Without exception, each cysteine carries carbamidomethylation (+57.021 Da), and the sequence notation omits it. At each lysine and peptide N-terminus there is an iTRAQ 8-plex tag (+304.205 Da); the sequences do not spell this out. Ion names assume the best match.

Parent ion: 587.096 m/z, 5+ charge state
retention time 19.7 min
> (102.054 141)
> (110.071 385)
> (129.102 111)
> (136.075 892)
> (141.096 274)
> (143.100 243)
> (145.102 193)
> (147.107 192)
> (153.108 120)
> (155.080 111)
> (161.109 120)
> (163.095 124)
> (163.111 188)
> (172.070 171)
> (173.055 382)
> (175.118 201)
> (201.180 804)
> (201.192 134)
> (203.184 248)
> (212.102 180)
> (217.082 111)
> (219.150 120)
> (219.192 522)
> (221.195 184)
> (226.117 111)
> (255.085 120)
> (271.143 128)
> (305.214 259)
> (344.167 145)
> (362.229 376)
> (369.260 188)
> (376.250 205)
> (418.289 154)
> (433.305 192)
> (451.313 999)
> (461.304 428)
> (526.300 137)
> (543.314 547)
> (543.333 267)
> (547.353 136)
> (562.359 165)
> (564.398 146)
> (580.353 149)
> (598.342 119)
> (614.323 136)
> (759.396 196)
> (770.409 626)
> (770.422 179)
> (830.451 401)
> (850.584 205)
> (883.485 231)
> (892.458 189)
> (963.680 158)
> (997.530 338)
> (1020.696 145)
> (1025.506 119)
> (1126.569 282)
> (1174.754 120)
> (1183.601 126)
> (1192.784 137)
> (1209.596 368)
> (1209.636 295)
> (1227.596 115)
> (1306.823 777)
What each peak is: [(451.31, "y1"), (1025.51, "y6"), (362.23, "b1"), (461.30, "b2"), (770.41, "b5"), (883.49, "b6"), (997.53, "b7"), (1126.57, "b8"), (614.32, "b9++"), (562.36, "y2-NH3"), (892.46, "y5-H2O"), (1227.60, "y19-NH3++"), (580.35, "b3-H2O"), (1209.64, "b9-H2O"), (433.31, "a2"), (102.05, "immonium E"), (110.07, "immonium H"), (136.08, "immonium Y")]
Candidates, best first: {"GVHGDLNETYFVGNVDEDSQK": "fairly high, 90%"}
PTMs: only the fixed ones
Theoretical neutral mass: 2930.4508 Da
Matched intensity: 37%
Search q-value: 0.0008
Precursor neutral mass: 2930.444 Da
Order taken from the database: H3-D5, Y10-V15, D16-Q20
Probable co-eluting peptide: KLIGATNPLASEPGTIR (4+, m/z 587.35): y1 175.12, y7 759.40, b3 963.68, b4 1020.70, b6 1192.78, b7 1306.82

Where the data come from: Sample from Arachis hypogaea. Digestion protease: trypsin. Instrument of acquisition: TripleTOF 5600.